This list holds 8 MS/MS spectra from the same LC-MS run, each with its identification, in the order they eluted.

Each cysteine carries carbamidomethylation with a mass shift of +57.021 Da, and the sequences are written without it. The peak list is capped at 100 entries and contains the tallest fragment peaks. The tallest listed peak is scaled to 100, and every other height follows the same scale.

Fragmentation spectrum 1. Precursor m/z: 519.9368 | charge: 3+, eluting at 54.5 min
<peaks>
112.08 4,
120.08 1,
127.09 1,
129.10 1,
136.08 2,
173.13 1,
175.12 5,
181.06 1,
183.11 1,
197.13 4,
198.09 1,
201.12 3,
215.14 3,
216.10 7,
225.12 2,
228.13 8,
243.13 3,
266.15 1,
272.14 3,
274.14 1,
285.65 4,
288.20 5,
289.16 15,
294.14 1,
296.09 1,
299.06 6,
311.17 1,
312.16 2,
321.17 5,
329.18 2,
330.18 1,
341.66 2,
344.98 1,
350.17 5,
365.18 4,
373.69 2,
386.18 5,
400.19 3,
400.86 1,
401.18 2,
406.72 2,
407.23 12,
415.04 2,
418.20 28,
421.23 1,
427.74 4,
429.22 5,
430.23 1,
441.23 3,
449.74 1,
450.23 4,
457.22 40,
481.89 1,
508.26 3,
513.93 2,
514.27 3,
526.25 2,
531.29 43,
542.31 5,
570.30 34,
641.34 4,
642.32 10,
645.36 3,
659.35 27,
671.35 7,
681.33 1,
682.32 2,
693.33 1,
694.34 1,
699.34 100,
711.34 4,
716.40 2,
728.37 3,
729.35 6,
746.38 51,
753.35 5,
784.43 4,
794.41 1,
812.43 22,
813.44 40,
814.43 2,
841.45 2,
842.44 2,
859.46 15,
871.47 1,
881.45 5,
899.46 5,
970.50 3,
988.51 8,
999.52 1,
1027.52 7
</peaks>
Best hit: RDNALELSQLENR, confident, 99%
Monoisotopic mass: 1556.7907 Da | Species: Homo sapiens | Neutral mass: 1556.789 Da
Fragment assignments: 175.12 y1, 289.16 y2, 418.20 y3, 531.29 y4, 266.15 y4++, 659.35 y5, 330.18 y5++, 746.38 y6, 373.69 y6++, 859.46 y7, 988.51 y8, 272.14 b2, 386.18 b3, 457.22 b4, 570.30 b5, 285.65 b5++, 699.34 b6, 350.17 b6++, 812.43 b7, 406.72 b7++, 899.46 b8, 450.23 b8++, 1027.52 b9, 514.27 b9++, 400.19 y3-H2O, 401.18 y3-NH3, 641.34 y5-H2O, 642.32 y5-NH3, 321.17 y5-H2O++, 728.37 y6-H2O, 729.35 y6-NH3, 365.18 y6-NH3++, 841.45 y7-H2O, 842.44 y7-NH3, 421.23 y7-H2O++, 970.50 y8-H2O, 681.33 b6-H2O, 682.32 b6-NH3, 341.66 b6-NH3++, 794.41 b7-H2O, 881.45 b8-H2O, 441.23 b8-H2O++, 429.22 a4, 542.31 a5, 671.35 a6, 784.43 a7, 871.47 a8, 999.52 a9, 513.93 p-H2O+++, 173.13 internal LS-CO, 183.11 internal LS-H2O, 198.09 internal SQ-H2O, 201.12 internal LS, 215.14 internal LE-CO, 216.10 internal SQ, 225.12 internal LE-H2O, 243.13 internal LE, 311.17 internal LSQ-H2O, 329.18 internal LSQ

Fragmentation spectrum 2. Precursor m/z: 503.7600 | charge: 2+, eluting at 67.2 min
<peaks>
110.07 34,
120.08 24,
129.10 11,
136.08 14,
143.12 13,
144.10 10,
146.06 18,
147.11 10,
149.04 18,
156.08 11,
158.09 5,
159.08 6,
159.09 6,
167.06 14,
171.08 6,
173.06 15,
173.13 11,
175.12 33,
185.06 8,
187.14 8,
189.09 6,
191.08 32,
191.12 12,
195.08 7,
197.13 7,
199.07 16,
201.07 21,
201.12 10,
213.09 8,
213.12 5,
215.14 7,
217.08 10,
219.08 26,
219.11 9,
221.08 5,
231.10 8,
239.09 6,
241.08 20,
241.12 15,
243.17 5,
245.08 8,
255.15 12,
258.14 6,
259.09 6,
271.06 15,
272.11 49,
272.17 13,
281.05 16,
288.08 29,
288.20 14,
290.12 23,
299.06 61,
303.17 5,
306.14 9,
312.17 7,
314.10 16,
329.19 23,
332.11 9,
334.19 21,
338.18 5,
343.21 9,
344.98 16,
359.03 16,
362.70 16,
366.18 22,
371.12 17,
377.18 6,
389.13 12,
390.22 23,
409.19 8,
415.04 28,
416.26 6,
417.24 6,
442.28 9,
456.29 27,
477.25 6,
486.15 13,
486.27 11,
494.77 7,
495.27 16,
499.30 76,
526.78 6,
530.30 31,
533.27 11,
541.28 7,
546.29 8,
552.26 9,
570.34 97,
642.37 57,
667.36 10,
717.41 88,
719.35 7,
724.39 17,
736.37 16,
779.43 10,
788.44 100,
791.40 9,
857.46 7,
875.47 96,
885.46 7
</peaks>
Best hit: MSAFAGLGPR, confident, 99%
Monoisotopic mass: 1005.5066 Da | Species: Homo sapiens | Neutral mass: 1005.505 Da
Fragment assignments: 175.12 y1, 272.17 y2, 329.19 y3, 442.28 y4, 499.30 y5, 570.34 y6, 717.41 y7, 788.44 y8, 875.47 y9, 219.08 b2, 290.12 b3, 158.09 y1-NH3, 255.15 y2-NH3, 312.17 y3-NH3, 857.46 y9-H2O, 201.07 b2-H2O, 272.11 b3-H2O, 191.08 a2, 159.08 internal SA, 191.12 internal AF-CO, 219.11 internal AF, 306.14 internal SAF, 377.18 internal SAFA, 120.08 immonium F

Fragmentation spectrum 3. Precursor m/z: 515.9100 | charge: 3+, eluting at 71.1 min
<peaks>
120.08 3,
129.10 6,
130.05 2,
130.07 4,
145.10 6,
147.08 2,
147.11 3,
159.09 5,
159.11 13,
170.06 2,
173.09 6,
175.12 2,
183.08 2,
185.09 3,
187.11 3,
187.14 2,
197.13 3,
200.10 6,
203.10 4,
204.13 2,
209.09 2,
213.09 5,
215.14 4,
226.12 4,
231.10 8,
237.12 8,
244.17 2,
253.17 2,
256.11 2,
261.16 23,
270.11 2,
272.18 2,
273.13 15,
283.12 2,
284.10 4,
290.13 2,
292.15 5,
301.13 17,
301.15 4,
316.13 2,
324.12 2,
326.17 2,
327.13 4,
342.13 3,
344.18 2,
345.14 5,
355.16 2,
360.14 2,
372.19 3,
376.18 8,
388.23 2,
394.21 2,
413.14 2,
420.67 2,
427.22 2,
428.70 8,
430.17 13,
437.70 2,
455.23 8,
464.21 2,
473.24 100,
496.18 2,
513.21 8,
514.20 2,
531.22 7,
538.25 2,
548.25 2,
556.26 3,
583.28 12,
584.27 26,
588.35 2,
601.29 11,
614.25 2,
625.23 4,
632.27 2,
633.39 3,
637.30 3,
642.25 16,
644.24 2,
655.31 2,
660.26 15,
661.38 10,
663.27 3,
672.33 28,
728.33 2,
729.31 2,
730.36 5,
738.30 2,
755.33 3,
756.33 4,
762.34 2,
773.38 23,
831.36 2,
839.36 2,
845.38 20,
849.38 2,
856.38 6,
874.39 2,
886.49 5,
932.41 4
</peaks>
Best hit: NWETEITAQPDGGK, confident, 99%
Monoisotopic mass: 1544.7107 Da | Species: Homo sapiens | Neutral mass: 1544.708 Da
Fragment assignments: 147.11 y1, 204.13 y2, 261.16 y3, 376.18 y4, 473.24 y5, 237.12 y5++, 601.29 y6, 301.15 y6++, 672.33 y7, 773.38 y8, 301.13 b2, 430.17 b3, 531.22 b4, 660.26 b5, 874.39 b7, 129.10 y1-H2O, 187.11 y2-NH3, 455.23 y5-H2O, 583.28 y6-H2O, 584.27 y6-NH3, 292.15 y6-H2O++, 655.31 y7-NH3, 283.12 b2-H2O, 284.10 b2-NH3, 413.14 b3-NH3, 513.21 b4-H2O, 514.20 b4-NH3, 642.25 b5-H2O, 755.33 b6-H2O, 856.38 b7-H2O, 273.13 a2, 632.27 a5, 145.10 internal TA-CO, 173.09 internal TA, 185.09 internal PD-CO, 187.14 internal IT-CO, 197.13 internal IT-H2O, 200.10 internal AQ, 203.10 internal ET-CO, 213.09 internal PD, 215.14 internal IT, 226.12 internal QP, 231.10 internal ET, 270.11 internal PDG, 316.13 internal WE, 326.17 internal TEI-H2O, 327.13 internal PDGG, 342.13 internal ETE-H2O, 344.18 internal TEI, 360.14 internal ETE, 159.09 immonium W

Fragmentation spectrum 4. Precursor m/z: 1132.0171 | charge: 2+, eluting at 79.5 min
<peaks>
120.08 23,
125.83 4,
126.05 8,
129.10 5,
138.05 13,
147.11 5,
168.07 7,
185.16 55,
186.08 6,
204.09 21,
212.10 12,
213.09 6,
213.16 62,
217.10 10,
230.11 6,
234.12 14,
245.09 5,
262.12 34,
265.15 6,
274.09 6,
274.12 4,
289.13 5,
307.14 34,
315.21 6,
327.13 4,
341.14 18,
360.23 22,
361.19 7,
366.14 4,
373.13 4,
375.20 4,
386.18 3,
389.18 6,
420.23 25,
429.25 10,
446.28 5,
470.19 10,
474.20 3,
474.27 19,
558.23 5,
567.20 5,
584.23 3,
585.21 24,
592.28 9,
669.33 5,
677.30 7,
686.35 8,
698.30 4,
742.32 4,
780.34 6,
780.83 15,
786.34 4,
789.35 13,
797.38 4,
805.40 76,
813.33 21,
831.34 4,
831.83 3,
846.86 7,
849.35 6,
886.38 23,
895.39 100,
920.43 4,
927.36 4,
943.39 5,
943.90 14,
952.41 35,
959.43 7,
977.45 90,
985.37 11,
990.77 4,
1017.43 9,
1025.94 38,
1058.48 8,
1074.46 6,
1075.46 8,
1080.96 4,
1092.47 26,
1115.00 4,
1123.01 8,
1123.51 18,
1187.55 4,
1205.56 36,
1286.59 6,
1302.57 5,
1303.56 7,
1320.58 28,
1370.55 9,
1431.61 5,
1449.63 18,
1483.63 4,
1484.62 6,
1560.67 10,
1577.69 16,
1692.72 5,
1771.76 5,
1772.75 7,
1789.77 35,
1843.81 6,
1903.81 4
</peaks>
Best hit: LVFNPDQEDLDGDGRGDICK, confident, 99%
Monoisotopic mass: 2262.0223 Da | Species: Homo sapiens | Neutral mass: 2262.020 Da
Fragment assignments: 147.11 y1, 307.14 y2, 420.23 y3, 592.28 y5, 805.40 y7, 920.43 y8, 977.45 y9, 1092.47 y10, 1205.56 y11, 1320.58 y12, 1449.63 y13, 1577.69 y14, 789.35 y14++, 1692.72 y15, 846.86 y15++, 1789.77 y16, 895.39 y16++, 1903.81 y17, 952.41 y17++, 1025.94 y18++, 213.16 b2, 360.23 b3, 474.27 b4, 686.35 b6, 1058.48 b9, 1286.59 b11, 1843.81 b17, 129.10 y1-H2O, 289.13 y2-H2O, 959.43 y9-H2O, 1074.46 y10-H2O, 1187.55 y11-H2O, 1302.57 y12-H2O, 1303.56 y12-NH3, 1431.61 y13-H2O, 1560.67 y14-NH3, 780.34 y14-H2O++, 780.83 y14-NH3++, 1771.76 y16-H2O, 1772.75 y16-NH3, 886.38 y16-H2O++, 943.90 y17-NH3++, 1017.43 y18-NH3++, 669.33 b6-NH3, 797.38 b7-NH3, 185.16 a2, 446.28 a4, 1123.01 p-H2O++, 1123.51 p-NH3++, 212.10 internal NP, 213.09 internal PD, 234.12 internal FN-CO, 262.12 internal FN, 274.12 internal IC, 327.13 internal NPD, 341.14 internal PDQ, 361.19 internal VFN, 373.13 internal DQE, 386.18 internal GDGR, 470.19 internal PDQE, 474.20 internal FNPD, 585.21 internal PDQED, 698.30 internal PDQEDL, 120.08 immonium F

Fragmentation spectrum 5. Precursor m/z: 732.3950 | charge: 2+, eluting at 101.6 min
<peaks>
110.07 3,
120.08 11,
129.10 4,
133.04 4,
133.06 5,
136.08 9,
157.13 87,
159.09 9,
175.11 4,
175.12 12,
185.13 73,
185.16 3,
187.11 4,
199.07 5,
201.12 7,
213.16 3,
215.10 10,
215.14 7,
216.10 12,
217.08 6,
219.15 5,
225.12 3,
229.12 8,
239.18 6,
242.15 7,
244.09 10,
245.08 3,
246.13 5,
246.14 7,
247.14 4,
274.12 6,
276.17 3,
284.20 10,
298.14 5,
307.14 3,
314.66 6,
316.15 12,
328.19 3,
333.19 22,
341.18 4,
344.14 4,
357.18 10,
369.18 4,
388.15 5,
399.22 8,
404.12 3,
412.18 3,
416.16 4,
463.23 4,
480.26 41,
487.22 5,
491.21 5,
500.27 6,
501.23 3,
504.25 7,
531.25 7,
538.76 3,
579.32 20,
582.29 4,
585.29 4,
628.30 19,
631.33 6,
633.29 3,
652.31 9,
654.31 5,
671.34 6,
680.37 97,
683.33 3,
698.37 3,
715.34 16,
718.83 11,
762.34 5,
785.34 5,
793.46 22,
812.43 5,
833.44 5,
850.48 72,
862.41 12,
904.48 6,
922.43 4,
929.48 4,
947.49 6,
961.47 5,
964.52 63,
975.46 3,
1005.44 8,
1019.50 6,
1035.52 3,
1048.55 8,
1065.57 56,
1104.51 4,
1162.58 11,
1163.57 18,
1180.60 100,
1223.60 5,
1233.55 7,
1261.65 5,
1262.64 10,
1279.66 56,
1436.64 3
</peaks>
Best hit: AIVDTNGITVFGTR, confident, 99%
Monoisotopic mass: 1462.7780 Da | Species: Homo sapiens | Neutral mass: 1462.775 Da
Fragment assignments: 175.12 y1, 276.17 y2, 333.19 y3, 480.26 y4, 579.32 y5, 680.37 y6, 793.46 y7, 850.48 y8, 964.52 y9, 1065.57 y10, 1180.60 y11, 1279.66 y12, 185.13 b2, 284.20 b3, 399.22 b4, 500.27 b5, 671.34 b7, 463.23 y4-NH3, 947.49 y9-NH3, 1048.55 y10-NH3, 1162.58 y11-H2O, 1163.57 y11-NH3, 582.29 y11-NH3++, 1261.65 y12-H2O, 1262.64 y12-NH3, 631.33 y12-H2O++, 654.31 b7-NH3, 157.13 a2, 185.16 internal IV-CO, 187.11 internal VD-CO, 199.07 internal DT-H2O, 201.12 internal TV, 213.16 internal IV, 215.10 internal VD, 215.14 internal IT, 216.10 internal TN, 217.08 internal DT, 219.15 internal VF-CO, 247.14 internal VF, 298.14 internal VDT-H2O, 316.15 internal VDT, 328.19 internal IVD, 388.15 internal DTNG, 120.08 immonium F
Probable co-eluting peptide: YGGLHFSDQVEVFSPPGSDR, charge 3, m/z 732.01; its peaks: 531.25 y5, 628.30 y6, 715.34 y7, 862.41 y8, 961.47 y9, 1005.44 b9, 1104.51 b10, 1233.55 b11

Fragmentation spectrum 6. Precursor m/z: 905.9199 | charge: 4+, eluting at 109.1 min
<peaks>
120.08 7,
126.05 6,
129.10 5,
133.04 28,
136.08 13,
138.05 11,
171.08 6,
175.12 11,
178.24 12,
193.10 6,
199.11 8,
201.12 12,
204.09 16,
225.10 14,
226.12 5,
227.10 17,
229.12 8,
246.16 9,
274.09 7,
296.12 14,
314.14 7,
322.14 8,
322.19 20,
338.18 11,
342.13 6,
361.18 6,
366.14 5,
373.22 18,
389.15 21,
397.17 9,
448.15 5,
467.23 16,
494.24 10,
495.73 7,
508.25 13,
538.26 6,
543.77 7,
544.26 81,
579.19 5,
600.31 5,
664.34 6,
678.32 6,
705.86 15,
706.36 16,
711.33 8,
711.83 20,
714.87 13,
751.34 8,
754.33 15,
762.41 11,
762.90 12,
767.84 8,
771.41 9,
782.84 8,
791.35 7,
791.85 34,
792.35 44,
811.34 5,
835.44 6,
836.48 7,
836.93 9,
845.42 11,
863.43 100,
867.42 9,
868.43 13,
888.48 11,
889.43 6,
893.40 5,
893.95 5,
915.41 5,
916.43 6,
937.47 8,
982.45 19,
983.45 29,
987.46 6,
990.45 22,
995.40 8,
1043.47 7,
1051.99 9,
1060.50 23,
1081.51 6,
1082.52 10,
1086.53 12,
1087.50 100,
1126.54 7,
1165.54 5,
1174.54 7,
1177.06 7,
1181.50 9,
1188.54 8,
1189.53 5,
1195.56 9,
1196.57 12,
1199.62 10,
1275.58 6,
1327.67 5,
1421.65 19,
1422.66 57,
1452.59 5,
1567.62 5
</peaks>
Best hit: SHLEPTNHAVIQTLMNSMDPESTPPTCCVPTR, confident, 99%
Monoisotopic mass: 3619.6528 Da | Species: Homo sapiens | Neutral mass: 3619.650 Da
Fragment assignments: 175.12 y1, 373.22 y3, 792.35 y6, 893.40 y7, 990.45 y8, 495.73 y8++, 1087.50 y9, 544.26 y9++, 1188.54 y10, 1275.58 y11, 751.34 y13++, 1421.65 y25++, 225.10 b2, 338.18 b3, 467.23 b4, 916.43 b8, 987.46 b9, 494.24 b9++, 1086.53 b10, 543.77 b10++, 1199.62 b11, 600.31 b11++, 1327.67 b12, 664.34 b12++, 714.87 b13++, 771.41 b14++, 836.93 b15++, 893.95 b16++, 937.47 b17++, 1060.50 b19++, 705.86 b13-H2O++, 762.41 b14-H2O++, 1051.99 b19-NH3++, 199.11 internal PT, 227.10 internal EP, 296.12 internal PES-H2O, 314.14 internal PES, 342.13 internal DPE, 448.15 internal NSMD, 133.04 immonium C(cam), 706.36 b13-H2O++ isotope, 762.90 b14-H2O++ isotope

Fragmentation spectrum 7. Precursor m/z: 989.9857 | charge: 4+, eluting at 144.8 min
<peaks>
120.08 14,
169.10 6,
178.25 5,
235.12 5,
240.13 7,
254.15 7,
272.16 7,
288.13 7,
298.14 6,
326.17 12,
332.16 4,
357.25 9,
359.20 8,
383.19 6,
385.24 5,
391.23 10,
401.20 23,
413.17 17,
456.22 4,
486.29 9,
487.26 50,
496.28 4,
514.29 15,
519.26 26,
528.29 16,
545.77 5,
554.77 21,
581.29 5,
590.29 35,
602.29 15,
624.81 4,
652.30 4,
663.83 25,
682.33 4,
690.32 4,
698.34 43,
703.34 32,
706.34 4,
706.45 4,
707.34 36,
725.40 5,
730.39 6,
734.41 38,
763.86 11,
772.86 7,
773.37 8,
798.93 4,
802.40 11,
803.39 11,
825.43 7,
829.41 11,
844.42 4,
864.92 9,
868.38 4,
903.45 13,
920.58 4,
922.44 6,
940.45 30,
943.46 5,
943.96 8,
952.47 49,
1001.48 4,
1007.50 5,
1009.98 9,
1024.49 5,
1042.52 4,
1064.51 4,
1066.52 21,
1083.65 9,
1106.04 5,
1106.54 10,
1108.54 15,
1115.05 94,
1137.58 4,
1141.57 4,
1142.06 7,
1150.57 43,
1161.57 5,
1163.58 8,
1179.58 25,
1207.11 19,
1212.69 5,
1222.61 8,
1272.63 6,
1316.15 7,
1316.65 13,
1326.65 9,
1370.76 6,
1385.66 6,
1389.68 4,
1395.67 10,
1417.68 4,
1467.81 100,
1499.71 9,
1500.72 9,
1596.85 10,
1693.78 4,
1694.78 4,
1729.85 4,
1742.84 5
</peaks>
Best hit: HPPPVPAEDPAAFSMLAPLDPLGHNYGVYTVTDQSPR, confident, 99%
Monoisotopic mass: 3955.9203 Da | Species: Homo sapiens | Neutral mass: 3955.914 Da
Fragment assignments: 359.20 y3, 487.26 y4, 602.29 y5, 703.34 y6, 802.40 y7, 903.45 y8, 1066.52 y9, 1222.61 y11, 1385.66 y12, 1499.71 y13, 952.47 y17++, 1009.98 y18++, 1115.05 y20++, 1150.57 y21++, 1207.11 y22++, 1272.63 y23++, 1316.15 y24++, 1389.68 y25++, 235.12 b2, 528.29 b5, 825.43 b8, 940.45 b9, 519.26 b10++, 1108.54 b11, 554.77 b11++, 1179.58 b12, 590.29 b12++, 1326.65 b13, 663.83 b13++, 707.34 b14++, 772.86 b15++, 829.41 b16++, 864.92 b17++, 943.46 y17-H2O++, 943.96 y17-NH3++, 1106.04 y20-H2O++, 1106.54 y20-NH3++, 1141.57 y21-H2O++, 1142.06 y21-NH3++, 1500.72 y28-NH3++, 922.44 b9-H2O, 545.77 b11-H2O++, 1161.57 b12-H2O, 1395.67 b14-H2O, 698.34 b14-H2O++, 763.86 b15-H2O++, 169.10 internal PA, 240.13 internal PAA, 298.14 internal PAE, 326.17 internal PLD, 332.16 internal SML, 383.19 internal DPLG, 391.23 internal PPPV, 413.17 internal PAED, 682.33 internal PLGHNY, 120.08 immonium F, 773.37 b15++ isotope, 1316.65 y24++ isotope

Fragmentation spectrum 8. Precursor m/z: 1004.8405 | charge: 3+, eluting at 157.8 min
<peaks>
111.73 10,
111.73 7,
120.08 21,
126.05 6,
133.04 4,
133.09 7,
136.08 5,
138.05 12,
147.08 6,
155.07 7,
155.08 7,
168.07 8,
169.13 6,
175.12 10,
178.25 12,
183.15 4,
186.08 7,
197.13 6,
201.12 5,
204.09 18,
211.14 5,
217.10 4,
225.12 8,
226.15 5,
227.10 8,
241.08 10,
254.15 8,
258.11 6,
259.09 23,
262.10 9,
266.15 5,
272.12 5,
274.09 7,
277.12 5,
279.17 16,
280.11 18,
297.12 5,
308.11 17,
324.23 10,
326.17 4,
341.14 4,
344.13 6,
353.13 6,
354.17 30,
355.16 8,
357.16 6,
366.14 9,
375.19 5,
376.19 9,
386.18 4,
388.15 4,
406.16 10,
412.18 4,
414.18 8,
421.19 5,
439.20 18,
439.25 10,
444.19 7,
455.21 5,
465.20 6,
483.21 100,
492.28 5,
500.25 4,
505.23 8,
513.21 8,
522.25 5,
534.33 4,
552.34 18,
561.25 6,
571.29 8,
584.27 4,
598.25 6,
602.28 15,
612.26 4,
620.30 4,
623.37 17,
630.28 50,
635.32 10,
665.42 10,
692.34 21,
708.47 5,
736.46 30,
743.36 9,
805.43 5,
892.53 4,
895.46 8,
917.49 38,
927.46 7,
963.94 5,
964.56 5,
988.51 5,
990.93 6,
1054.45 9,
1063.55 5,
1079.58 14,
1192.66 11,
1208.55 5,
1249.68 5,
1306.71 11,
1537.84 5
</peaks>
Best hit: LPIIDIAPMDIGGPEQEFGVDIGPVCFL, confident, 99%
Monoisotopic mass: 3011.5024 Da | Species: Homo sapiens | Neutral mass: 3011.500 Da
Fragment assignments: 279.17 y2, 439.20 y3, 635.32 y5, 692.34 y6, 805.43 y7, 211.14 b2, 324.23 b3, 552.34 b5, 665.42 b6, 736.46 b7, 964.56 b9, 1079.58 b10, 1192.66 b11, 1249.68 b12, 1306.71 b13, 421.19 y3-H2O, 534.33 b5-H2O, 183.15 a2, 708.47 a7, 254.15 internal GPV, 272.12 internal GVD, 341.14 internal GGPE, 344.13 internal PMD, 355.16 internal PEQ, 357.16 internal PVC, 412.18 internal GPEQ, 414.18 internal GPVC, 439.25 internal PIID, 623.37 internal PIIDIA, 120.08 immonium F, 133.04 immonium C(cam)

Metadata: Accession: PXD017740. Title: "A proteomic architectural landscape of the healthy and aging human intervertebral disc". The biological source of the sample is Homo sapiens. Spatial proteomics of human lumbar intervertebral discs from a young and an aged cadaver, sampling 11 locations (outer and inner annulus fibrosus, nucleus pulposus and transition zone) across three disc levels to build a reference proteome and describe age-related changes. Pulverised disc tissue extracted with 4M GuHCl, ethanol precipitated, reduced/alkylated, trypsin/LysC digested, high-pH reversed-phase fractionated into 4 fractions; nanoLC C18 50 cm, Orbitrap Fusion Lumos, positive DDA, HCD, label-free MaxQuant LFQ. Experimental condition: material: intervertebral disc; extract: 4M guanidine hydrochloride extract, tryptic peptides; fraction: high pH reversed-phase fraction 2. Digestion was done with trypsin. How were the spectra acquired? On Orbitrap Fusion Lumos, using HCD.